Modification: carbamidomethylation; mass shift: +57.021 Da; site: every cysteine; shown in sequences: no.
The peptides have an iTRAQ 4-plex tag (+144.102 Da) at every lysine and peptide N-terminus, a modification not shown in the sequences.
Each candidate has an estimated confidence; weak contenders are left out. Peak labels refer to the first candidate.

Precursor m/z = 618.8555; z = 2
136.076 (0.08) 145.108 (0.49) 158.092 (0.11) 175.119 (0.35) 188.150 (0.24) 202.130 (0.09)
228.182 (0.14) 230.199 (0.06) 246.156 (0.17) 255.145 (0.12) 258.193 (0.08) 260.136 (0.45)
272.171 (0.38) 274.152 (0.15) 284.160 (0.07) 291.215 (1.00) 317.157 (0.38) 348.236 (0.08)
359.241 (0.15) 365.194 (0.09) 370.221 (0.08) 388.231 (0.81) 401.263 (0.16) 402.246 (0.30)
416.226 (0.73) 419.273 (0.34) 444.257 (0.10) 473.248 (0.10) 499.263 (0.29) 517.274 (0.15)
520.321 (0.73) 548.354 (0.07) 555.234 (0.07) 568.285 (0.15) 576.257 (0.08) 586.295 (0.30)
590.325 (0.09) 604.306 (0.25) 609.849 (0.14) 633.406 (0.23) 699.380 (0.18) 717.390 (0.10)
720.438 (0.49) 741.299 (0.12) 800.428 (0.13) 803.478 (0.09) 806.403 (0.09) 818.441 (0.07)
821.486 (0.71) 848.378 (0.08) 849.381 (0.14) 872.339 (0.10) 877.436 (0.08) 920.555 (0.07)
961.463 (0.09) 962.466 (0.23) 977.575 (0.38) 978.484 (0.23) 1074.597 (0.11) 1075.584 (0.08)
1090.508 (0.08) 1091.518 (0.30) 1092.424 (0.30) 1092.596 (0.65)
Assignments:
y1 +K: 291.215
y2 +Q: 419.273
y3 +T: 520.321
y4 +L: 633.406
y5 +S: 720.438
y6 +T: 821.486
y7 +V: 920.555
y8 +G: 977.575
b1 +N[Deamidated]: 260.136
b2 +G: 317.157
b3 +V: 416.226
b4 +T: 517.274
b5 +S: 604.306
b6 +L: 717.390
b7 +T: 818.441
y2-H2O: 401.263
y2-NH3: 402.246
y6-H2O: 803.478
b4-H2O: 499.263
b5-H2O: 586.295
b6-H2O: 699.380
b7-H2O: 800.428
a3: 388.231
prec-H2O^2+: 609.849
tag ion: 145.108
Proposed sequence: N[Deamidated]GVTSLTQK (99%)
Modified residues: deamidation on N1
Monoisotopic mass: 1235.6965 Da
Mass error: -0.0 ppm
Intensity explained: 61%
Cleavages seen: 8 of 8
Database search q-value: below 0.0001
Order not fixed by the main ion series: none

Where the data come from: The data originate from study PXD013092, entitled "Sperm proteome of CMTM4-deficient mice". The sample under study is from Mus musculus. Sample details: material: sperm; itraq mix: Cmtm4 knockout and wild type. The protease here was trypsin. What were the spectra measured on? Q Exactive.